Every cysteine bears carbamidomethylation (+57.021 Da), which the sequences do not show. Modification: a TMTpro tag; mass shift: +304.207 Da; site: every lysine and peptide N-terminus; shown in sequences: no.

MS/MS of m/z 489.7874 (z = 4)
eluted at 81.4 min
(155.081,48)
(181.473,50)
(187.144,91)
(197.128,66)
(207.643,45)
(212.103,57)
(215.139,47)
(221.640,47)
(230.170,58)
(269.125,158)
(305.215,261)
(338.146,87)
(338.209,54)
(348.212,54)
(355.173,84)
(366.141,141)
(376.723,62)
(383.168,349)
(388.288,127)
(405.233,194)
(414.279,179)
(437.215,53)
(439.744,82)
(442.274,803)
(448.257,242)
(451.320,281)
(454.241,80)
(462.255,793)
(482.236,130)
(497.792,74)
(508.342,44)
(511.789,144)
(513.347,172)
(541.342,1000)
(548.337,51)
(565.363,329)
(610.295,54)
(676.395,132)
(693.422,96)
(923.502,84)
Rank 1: HVPGGGNVQIQNK
Probability: 99%
Monoisotopic mass: 1955.1198 Da; Precursor error: +0.4 ppm; Intensity explained: 80%; Bonds covered: 10 of 12; Order not shown by the fragments: P3-G4, Q9-I10
Ion assignments: 155.081: PG internal, 197.128: VP internal, 212.103: PGG internal, 221.640: b1^2, 269.125: PGGG internal, 305.215: intact tag, 348.212: b4^2, 376.723: b5^2, 383.168: PGGGN internal, 405.233: b6^2, 414.279: a1, 442.274: b1, 451.320: y1, 462.255: b7^2, 482.236: PGGGNV internal, 511.789: b8^2, 513.347: a2, 541.342: b2, 548.337: y2-NH3, 565.363: y2, 676.395: y3-NH3, 693.422: y3, 923.502: b7

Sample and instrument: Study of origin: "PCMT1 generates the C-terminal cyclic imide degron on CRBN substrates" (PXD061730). Species in the dataset: Homo sapiens and Mus musculus. Sample details: run type: fraction series; material: hippocampus; tmt channels: wild type and Crbn knockout mice (4 each); fraction: 14. The proteins had been digested by trypsin. The instrument in this experiment was Orbitrap Eclipse; ions were fragmented by HCD.